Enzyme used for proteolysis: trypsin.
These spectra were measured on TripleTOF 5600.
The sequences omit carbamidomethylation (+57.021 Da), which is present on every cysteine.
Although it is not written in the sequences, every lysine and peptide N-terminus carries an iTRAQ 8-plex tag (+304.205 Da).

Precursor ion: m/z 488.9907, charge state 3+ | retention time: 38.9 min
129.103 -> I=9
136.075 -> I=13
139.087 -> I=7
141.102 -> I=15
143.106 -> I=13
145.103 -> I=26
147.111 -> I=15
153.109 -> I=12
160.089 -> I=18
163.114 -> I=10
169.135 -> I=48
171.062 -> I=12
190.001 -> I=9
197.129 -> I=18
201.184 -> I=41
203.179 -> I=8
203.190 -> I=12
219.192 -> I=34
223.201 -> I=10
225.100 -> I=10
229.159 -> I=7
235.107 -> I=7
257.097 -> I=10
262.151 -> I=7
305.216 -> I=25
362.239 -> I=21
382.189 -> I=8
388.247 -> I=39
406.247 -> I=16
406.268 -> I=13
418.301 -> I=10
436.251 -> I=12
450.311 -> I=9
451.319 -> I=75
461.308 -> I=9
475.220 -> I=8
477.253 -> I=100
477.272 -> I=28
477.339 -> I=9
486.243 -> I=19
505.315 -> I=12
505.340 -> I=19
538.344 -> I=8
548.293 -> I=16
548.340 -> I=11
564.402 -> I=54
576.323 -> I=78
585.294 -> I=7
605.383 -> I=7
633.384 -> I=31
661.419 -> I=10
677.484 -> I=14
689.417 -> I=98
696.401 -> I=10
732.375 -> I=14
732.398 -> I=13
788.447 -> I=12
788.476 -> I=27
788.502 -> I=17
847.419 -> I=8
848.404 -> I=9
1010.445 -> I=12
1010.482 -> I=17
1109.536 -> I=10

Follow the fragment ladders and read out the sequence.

With m/z 488.9907 and charge 3+, the precursor has a neutral mass of 1463.950 Da.

For the y series, read from the C-terminus and start from water plus a proton (19.018):
y1 451.319: +432.301 = K(+304.21)
y2 564.402: +113.083 = L/I
y3 677.484: +113.082 = L/I
Spacing between the final y ion and MH+: 787.47 = an unresolved gap

In the b series, reading runs from the N-terminus and begins at a proton (1.007):
b1 362.239: +361.232 = G with the terminal +304.21
b2 477.253: +115.014 = D
b3 576.323: +99.070 = V
b4 689.417: +113.094 = L/I
b5 788.476: +99.059 = V
Beyond the last b ion, up to the whole peptide (MH+, less water): 658.47 = an unresolved gap

The assignment is GDVLVILK, and calculation gives its mass as 1463.954 Da. The mass differences alone cannot distinguish L from I.

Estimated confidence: very strong
Ions assigned: 451.319 y1, 564.402 y2, 677.484 y3, 362.239 b1, 477.253 b2, 576.323 b3, 689.417 b4, 788.476 b5, 548.340 a3, 661.419 a4